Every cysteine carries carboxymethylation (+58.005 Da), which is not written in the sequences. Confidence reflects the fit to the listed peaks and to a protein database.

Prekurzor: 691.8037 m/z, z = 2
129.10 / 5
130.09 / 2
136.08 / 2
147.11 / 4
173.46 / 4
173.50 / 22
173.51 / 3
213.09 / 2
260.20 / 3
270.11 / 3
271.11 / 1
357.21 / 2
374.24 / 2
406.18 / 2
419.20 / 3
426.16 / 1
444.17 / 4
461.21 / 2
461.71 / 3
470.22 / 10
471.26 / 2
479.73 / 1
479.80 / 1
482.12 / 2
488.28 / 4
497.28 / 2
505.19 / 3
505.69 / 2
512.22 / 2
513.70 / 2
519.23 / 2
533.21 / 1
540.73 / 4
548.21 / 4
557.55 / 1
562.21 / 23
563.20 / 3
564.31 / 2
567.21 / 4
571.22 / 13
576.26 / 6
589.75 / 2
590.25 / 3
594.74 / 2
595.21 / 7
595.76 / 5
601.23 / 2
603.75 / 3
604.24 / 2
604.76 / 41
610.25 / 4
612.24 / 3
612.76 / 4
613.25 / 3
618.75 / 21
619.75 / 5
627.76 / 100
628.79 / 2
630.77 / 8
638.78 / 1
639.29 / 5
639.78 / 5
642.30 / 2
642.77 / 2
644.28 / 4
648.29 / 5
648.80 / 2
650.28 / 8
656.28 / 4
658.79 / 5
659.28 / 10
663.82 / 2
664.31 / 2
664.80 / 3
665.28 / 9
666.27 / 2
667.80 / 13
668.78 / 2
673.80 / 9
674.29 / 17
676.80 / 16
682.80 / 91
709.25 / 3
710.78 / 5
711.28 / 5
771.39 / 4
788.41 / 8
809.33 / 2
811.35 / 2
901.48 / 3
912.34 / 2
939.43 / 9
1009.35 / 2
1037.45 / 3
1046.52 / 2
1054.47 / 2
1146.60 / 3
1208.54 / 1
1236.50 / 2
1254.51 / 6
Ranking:
1) SSGPDLNWNNLK and a calcium ion in place of two protons (+37.947 Da), position not fixed by the fragments	90%
Neutral mass: 1381.593 Da
Ions assigned:
147.11 → y1
260.20 → y2
374.24 → y3
488.28 → y4
788.41 → y6
901.48 → y7
1054.47 → y8
576.26 → y9++
1208.54 → y10
648.29 → y11++
482.12 → b5
595.21 → b6
709.25 → b7
1009.35 → b9
1236.50 → b11
129.10 → y1-H2O
130.09 → y1-NH3
357.21 → y3-NH3
471.26 → y4-NH3
771.39 → y6-NH3
1037.45 → y8-NH3
519.23 → y8-NH3++
639.29 → y11-H2O++
639.78 → y11-NH3++
567.21 → a6
682.80 → precursor-H2O++

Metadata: Species of origin: Sus scrofa. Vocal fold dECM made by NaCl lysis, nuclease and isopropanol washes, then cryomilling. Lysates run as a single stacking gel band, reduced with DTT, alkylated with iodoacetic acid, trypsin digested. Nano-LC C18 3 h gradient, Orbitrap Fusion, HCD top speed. Recorded for this sample: material: vocal fold; treatment: native (not decellularized). Proteins were digested with trypsin. Which instrument? Orbitrap Fusion.